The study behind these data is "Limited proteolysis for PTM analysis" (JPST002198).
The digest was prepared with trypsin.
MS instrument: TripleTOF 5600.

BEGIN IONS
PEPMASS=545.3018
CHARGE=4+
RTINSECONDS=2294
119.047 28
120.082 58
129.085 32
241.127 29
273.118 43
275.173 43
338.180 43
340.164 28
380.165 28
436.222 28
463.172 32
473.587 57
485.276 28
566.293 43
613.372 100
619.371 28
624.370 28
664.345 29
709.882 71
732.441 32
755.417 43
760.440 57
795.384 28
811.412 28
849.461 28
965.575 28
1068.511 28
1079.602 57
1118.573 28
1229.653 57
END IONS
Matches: {"KLNSAVFPGGQGGPLMHVIAGK": "90%"}
Precursor error: +0.1 ppm
Source protein: Serine hydroxymethyltransferase (glyA, Q8XA55)
Position in protein: 251-272
Organism: Escherichia coli
Precursor neutral mass: 2177.178 Da
Order taken from the database: K1-V6, P8-Q11, P14-L15, M16-I19, A20-K22
Interpreted peaks: 275.173 y3; 755.417 y7; 965.575 y9; 1079.602 y11; 709.882 y15++; 473.587 y15+++; 613.372 b6; 760.440 b7; 732.441 a7; 273.118 int NSA; 340.164 int PGGQ; 120.082 immonium F